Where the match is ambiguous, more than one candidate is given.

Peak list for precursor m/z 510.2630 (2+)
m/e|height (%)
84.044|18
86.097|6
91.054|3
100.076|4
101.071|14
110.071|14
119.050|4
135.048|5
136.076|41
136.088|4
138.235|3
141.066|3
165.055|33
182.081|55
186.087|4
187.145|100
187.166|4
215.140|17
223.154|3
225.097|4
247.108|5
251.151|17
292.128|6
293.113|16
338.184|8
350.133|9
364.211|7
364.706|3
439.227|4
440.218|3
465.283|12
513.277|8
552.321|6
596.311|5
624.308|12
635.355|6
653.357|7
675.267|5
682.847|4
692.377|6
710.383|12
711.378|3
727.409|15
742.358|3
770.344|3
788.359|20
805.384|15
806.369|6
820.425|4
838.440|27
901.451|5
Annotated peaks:
- Imm-Q-NH3, 84.044
- Imm-L/I, 86.097
- Imm-Q, 101.071
- Imm-H, 110.071
- Imm-Y, 136.076
- y1, 182.081
- GQ internal, 186.087
- a2, 187.145
- b2, 215.140
- LH-CO internal, 223.154
- HS internal, 225.097
- LH internal, 251.151
- y2-H2O, 292.128
- y2-NH3, 293.113
- LHS internal, 338.184
- y3-NH3, 350.133
- LHST internal, 439.227
- b4, 465.283
- b5, 552.321
- b6-H2O, 635.355
- b6, 653.357
- y6-NH3, 675.267
- b7-H2O, 692.377
- b7, 710.383
- y7-NH3, 788.359
- y7, 805.384
- b8-H2O, 820.425
- b8, 838.440
- y8-NH3, 901.451
Best match: TILHSTGQY
Match confidence: 0.99
Mods: none; Error: +3.0 ppm; Share of listed intensity explained: 77%; Cleavages seen: 6 of 8; From protein: Nuclear pore complex protein Nup107 (NUP107, P57740); Organism: Homo sapiens; Residues whose order the peaks leave open: T1-I2, L3-H4

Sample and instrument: Sample organism: Homo sapiens. The study asks whether carbamazepine changes the HLA class I peptide repertoire of risk and non-risk HLA-B alleles, as part of explaining allele- and T-cell receptor-dependent carbamazepine hypersensitivity. Monoallelic 721.221 cells expressing HLA-B*15:02, HLA-B*57:01, HLA-B*58:01 or a B*58:01 T45M/E46A mutant were cultured without drug, with carbamazepine or with abacavir. Their HLA-bound peptides were profiled by immunopeptidomics (MAPPs). Experimental condition: strain: 721.221 B-lymphoblastoid cell line (monoallelic HLA); material: cells; genotype: HLA-B*15:02; treatment: no drug; extract: HLA class I-bound peptides (W6/32 immunoprecipitation, acid elution). Take into account that no protease digestion was applied to these peptides. The instrument in this experiment was Orbitrap Fusion; ions were fragmented by HCD.